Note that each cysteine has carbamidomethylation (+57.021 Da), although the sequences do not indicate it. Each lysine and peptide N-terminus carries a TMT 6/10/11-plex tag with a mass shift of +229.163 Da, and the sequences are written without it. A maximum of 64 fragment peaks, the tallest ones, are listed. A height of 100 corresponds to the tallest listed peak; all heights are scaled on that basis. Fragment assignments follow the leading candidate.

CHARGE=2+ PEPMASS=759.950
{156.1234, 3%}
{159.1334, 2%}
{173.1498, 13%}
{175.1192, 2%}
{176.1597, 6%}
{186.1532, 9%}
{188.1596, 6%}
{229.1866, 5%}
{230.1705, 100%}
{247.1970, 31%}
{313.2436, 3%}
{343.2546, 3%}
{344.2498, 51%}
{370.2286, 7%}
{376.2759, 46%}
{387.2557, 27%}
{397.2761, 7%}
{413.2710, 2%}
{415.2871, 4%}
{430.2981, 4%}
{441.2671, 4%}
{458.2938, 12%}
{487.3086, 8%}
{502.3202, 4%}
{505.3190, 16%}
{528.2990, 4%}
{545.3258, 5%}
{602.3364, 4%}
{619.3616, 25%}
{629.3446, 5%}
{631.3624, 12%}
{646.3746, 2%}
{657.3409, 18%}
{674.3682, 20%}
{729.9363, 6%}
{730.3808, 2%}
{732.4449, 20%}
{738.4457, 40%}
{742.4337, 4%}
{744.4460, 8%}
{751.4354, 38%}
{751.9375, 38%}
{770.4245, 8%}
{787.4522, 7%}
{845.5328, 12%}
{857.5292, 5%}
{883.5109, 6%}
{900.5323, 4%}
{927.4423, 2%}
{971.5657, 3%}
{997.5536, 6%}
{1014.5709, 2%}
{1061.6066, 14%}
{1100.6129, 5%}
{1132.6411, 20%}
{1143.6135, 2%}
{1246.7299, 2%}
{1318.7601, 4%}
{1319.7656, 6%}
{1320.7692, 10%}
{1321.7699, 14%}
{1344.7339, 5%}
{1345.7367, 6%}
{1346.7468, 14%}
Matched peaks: {"y1": 376.2759, "y2": 505.3190, "y3": 619.3616, "y4": 732.4449, "y5": 845.5328, "y7": 1061.6066, "y8": 1132.6411, "b1": 387.2557, "b2": 458.2938, "b3": 545.3258, "b4": 674.3682, "b5": 787.4522, "b6": 900.5323, "b7": 1014.5709, "b8": 1143.6135, "y2-H2O": 487.3086, "y3-NH3": 602.3364, "b2-NH3": 441.2671, "b3-NH3": 528.2990, "b4-NH3": 657.3409, "b5-NH3": 770.4245, "b6-NH3": 883.5109, "b7-NH3": 997.5536, "a2": 430.2981, "a4": 646.3746, "prec-NH3(2+)": 751.4354, "tag ion": 230.1705, "prec-NH3(2+) M+1": 751.9375}
ID: R(+0.98)ASEILNEK - strong
Calculated monoisotopic mass: 1517.8819 Da
Intensity explained: 60%
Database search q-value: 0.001
Protein match: Nebulin (Neb, A0A571BF58)
Taxon: Mus musculus
Order not fixed by the main ion series: none

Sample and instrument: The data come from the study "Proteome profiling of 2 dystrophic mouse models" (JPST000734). The material is from Mus musculus. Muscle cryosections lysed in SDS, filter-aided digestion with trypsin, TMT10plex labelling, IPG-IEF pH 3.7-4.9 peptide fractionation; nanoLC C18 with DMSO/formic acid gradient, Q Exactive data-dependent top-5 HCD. Sample details: strain: C57BL/6 background; material: tibialis anterior muscle; health: mixed: healthy and Duchenne muscular dystrophy models; time: 80 weeks of age; multiplexed genotypes: wild type, mdx, mdx52 (3 mice each); fraction: IEF fraction 56. Peptides were generated by digestion with trypsin. The fragmentation method was HCD, and the measurements were made on Q Exactive.